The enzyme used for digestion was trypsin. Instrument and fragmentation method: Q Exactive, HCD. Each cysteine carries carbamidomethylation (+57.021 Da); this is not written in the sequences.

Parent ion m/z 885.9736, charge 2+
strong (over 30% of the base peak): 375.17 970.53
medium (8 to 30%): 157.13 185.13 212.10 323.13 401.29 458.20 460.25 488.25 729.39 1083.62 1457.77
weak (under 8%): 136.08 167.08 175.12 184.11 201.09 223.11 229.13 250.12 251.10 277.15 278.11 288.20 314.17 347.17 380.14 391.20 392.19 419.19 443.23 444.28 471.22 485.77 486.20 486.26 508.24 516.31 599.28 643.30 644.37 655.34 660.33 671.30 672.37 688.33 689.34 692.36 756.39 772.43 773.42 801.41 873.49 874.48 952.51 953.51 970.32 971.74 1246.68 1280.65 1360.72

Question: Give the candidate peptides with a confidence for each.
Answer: LAEPNYLPTQQDILR, probability 99%

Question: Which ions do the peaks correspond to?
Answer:
ion	m/z
Imm-Y	136.08
a2	157.13
y1	175.12
internal PN-CO	184.11
b2	185.13
internal AE	201.09
internal PN	212.10
internal NY-CO	250.12
internal YL	277.15
internal NY	278.11
y2	288.20
b3	314.17
internal PNY	375.17
internal NYL	391.20
y3	401.29
y8^2	485.77
internal PNYL	488.25
b5-NH3	508.24
y4	516.31
y5	644.37
a6	660.33
b6-NH3	671.30
b6	688.33
y12^2	729.39
y6	772.43
a7	773.42
b7	801.41
y7	873.49
y8-H2O	952.51
y8-NH3	953.51
y8	970.53
y9	1083.62
y10	1246.68
y11	1360.72
y12	1457.77

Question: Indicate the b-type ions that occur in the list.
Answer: b2, b3, b6 and b7.

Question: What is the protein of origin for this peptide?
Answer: Guanine nucleotide-binding protein subunit alpha (TRIADDRAFT_64258, B3S7R3, Trichoplax adhaerens), residues 161 to 175.